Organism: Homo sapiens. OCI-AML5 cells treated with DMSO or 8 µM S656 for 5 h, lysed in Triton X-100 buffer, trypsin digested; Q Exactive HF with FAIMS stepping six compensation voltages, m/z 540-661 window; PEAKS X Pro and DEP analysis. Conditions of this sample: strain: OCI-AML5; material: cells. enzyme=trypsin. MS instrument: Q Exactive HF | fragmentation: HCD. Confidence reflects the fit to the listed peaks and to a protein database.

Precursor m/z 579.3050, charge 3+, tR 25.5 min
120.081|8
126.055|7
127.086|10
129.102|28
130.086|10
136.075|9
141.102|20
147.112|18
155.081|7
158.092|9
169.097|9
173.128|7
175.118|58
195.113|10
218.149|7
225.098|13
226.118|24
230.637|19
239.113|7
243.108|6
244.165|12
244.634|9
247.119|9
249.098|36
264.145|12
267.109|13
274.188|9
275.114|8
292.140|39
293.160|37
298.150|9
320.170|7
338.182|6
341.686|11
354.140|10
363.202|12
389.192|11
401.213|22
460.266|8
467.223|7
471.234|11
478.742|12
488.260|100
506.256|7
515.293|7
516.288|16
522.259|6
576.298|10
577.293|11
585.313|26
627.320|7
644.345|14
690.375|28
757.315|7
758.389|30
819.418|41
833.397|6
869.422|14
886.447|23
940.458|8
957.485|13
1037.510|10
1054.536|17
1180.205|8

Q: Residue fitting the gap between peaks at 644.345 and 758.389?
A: The spacing of 114.044 matches asparagine (N), whose residue mass is 114.043.

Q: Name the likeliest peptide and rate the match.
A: [+26.0157]-QHPVPPPAQNQNQVR, probability 90%

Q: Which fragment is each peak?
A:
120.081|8 [n/a]
126.055|7 [n/a]
127.086|10 [a_1+]
129.102|28 [n/a]
130.086|10 [n/a]
136.075|9 [n/a]
141.102|20 [int. PA-CO]
147.112|18 [n/a]
155.081|7 [b_1+]
158.092|9 [y_1-NH3+]
169.097|9 [int. PA]
173.128|7 [n/a]
175.118|58 [y_1+]
195.113|10 [int. PP]
218.149|7 [n/a]
225.098|13 [n/a]
226.118|24 [n/a]
230.637|19 [n/a]
239.113|7 [n/a]
243.108|6 [int. QN]
244.165|12 [n/a]
244.634|9 [b_4++]
247.119|9 [n/a]
249.098|36 [n/a]
264.145|12 [a_2+]
267.109|13 [n/a]
274.188|9 [y_2+]
275.114|8 [b_2-NH3+]
292.140|39 [b_2+]
293.160|37 [b_5++]
298.150|9 [n/a]
320.170|7 [n/a]
338.182|6 [n/a]
341.686|11 [b_6++]
354.140|10 [n/a]
363.202|12 [int. PPPA]
389.192|11 [b_3+]
401.213|22 [n/a]
460.266|8 [a_4+]
467.223|7 [n/a]
471.234|11 [b_4-NH3+]
478.742|12 [n/a]
488.260|100 [b_4+]
506.256|7 [n/a]
515.293|7 [n/a]
516.288|16 [y_4+]
522.259|6 [n/a]
576.298|10 [y_10++]
577.293|11 [n/a]
585.313|26 [b_5+]
627.320|7 [y_5-NH3+]
644.345|14 [y_5+]
690.375|28 [n/a]
757.315|7 [n/a]
758.389|30 [y_6+]
819.418|41 [n/a]
833.397|6 [n/a]
869.422|14 [y_7-NH3+]
886.447|23 [y_7+]
940.458|8 [y_8-NH3+]
957.485|13 [y_8+]
1037.510|10 [y_9-NH3+]
1054.536|17 [y_9+]
1180.205|8 [n/a]